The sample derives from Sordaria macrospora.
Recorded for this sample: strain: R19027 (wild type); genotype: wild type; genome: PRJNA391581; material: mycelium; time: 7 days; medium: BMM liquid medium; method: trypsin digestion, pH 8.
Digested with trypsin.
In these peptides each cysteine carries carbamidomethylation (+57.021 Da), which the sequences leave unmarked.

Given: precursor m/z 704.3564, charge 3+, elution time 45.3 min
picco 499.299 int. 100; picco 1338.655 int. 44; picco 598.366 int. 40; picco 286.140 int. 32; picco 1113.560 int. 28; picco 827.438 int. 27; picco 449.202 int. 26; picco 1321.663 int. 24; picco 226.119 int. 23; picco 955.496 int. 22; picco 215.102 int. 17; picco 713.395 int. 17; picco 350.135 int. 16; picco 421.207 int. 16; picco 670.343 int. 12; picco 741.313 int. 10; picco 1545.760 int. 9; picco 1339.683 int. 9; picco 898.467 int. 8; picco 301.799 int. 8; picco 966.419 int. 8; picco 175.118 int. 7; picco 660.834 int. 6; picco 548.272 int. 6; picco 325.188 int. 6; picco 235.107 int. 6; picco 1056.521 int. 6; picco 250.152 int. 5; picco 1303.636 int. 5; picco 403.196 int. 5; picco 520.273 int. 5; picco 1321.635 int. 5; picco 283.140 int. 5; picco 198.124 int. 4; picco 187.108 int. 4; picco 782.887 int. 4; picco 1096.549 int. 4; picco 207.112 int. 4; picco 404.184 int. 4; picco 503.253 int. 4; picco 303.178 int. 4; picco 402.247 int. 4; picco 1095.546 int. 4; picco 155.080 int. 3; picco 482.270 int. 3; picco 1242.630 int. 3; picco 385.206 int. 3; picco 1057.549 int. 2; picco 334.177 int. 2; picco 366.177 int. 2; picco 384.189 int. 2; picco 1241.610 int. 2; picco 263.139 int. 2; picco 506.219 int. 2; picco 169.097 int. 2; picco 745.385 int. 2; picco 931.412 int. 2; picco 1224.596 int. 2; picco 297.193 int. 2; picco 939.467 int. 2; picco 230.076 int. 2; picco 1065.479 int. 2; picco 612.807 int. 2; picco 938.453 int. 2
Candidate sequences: {"VDAYVGPAPQGTGANDVPVQR": 0.99}
Modified residues: none; Chemical formula: C91H143N27O31; Calculated monoisotopic mass: 2110.0443 Da; Precursor mass error: +1.4 ppm; Share of listed intensity explained: 78%; Cleavages seen: 15 of 20
Fragment assignments:
175.118 y1+
303.178 y2+
402.247 y3+
499.299 y4+
250.152 y4++
598.366 y5+
713.395 y6+
827.438 y7+
898.467 y8+
955.496 y9+
1113.560 y11+
1241.610 y12+
215.102 b2+
286.140 b3+
449.202 b4+
548.272 b5+
482.270 y4-NH3+
1095.546 y11-H2O+
1096.549 y11-NH3+
1224.596 y12-NH3+
612.807 y12-NH3++
1321.663 y13-NH3+
660.834 y13-H2O++
1545.760 y16-H2O+
187.108 a2+
421.207 a4+
520.273 a5+
155.080 internal-GP
169.097 internal-PA
198.124 internal-PQ-CO
207.112 internal-AY-CO
226.119 internal-PQ
230.076 internal-ND
235.107 internal-AY
263.139 internal-YV
283.140 internal-PQG
325.188 internal-PVQ
334.177 internal-AYV
350.135 internal-DAY
384.189 internal-PQGT